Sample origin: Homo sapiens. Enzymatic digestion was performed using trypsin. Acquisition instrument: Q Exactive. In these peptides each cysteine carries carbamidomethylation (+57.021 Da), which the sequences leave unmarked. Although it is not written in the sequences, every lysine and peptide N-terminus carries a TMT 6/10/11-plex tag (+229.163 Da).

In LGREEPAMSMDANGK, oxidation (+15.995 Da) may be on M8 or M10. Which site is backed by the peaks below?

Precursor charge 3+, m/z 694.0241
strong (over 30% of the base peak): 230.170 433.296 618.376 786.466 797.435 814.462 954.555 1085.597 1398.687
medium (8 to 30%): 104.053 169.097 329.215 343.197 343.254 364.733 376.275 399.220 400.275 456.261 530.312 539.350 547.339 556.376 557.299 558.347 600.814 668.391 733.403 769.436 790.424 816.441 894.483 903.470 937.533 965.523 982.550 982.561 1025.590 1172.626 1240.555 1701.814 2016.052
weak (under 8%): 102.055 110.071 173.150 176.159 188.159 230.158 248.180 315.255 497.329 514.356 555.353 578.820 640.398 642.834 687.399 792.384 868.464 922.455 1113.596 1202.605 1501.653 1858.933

Modification at M10 explains b8++ at 557.299, b9++ at 600.814 and b8+ at 1113.596; modification at M8 does not. The modification is on M10: LGREEPAMSM(+15.99)DANGK.

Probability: 99%
What each peak is: y1+ at 376.28, y2+ at 433.30, y3+ at 547.34, y4+ at 618.38, y5+ at 733.40, b1+ at 343.25, b2+ at 400.28, b3+ at 556.38, b5+ at 814.46, b6++ at 456.26, b7+ at 982.55, b8+ at 1113.60, b8++ at 557.30, b9++ at 600.81, y3-NH3+ at 530.31, y6-CH4SO+ at 816.44, y7-CH4SO+ at 903.47, y10-CH4SO+ at 1202.61, b3-NH3+ at 539.35, b4-NH3+ at 668.39, b5-NH3+ at 797.44, b5-NH3++ at 399.22, b6-NH3+ at 894.48, b7-NH3+ at 965.52, b11-CH4SO+ at 1398.69, a1+ at 315.26, a5+ at 786.47, a7+ at 954.56, a8+ at 1085.60, internal PA at 169.10, Imm-E at 102.06, Imm-M at 104.05, intact tag at 230.17